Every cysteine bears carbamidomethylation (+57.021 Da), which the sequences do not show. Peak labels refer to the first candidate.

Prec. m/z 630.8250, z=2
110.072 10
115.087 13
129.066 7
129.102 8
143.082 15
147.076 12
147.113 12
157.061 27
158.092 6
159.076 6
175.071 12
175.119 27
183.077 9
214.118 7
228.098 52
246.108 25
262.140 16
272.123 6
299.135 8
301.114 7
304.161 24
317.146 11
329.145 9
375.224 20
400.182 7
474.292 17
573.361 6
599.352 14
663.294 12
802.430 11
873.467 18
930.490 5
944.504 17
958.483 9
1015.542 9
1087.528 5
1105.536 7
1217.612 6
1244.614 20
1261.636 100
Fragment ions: 147.113 = y1, 262.140 = y2, 375.224 = y3, 474.292 = y4, 573.361 = y5, 802.430 = y7, 873.467 = y8, 944.504 = y9, 1015.542 = y10, 175.071 = b2, 246.108 = b3, 317.146 = b4, 129.102 = y1-H2O, 157.061 = b2-H2O, 228.098 = b3-H2O, 299.135 = b4-H2O, 147.076 = a2, 115.087 = int. AA-CO, 143.082 = int. AA, 159.076 = int. SA, 214.118 = int. AAA, 301.114 = int. AND, 329.145 = int. NDV, 400.182 = int. ANDV
Putative peptide: SSAAAANDVVLDK - very high
Modifications: none
Chemical formula: C52H89N15O21
Bonds covered: 10 of 12
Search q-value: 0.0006
Order taken from the database: N7-D8

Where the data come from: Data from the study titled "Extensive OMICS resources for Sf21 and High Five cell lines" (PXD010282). Species in the dataset: Spodoptera frugiperda and Trichoplusia ni. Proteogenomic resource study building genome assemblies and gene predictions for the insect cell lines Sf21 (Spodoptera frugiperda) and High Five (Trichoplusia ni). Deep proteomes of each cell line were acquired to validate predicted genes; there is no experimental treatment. Recorded for this sample: strain: Sf21; material: cells; extract: tryptic peptides, high pH reversed-phase prefractionated; method: MaxQuant Andromeda peak list, HCD FTMS. The sample was digested using trypsin. The software merged each recognised isotope cluster into one peak at charge 1.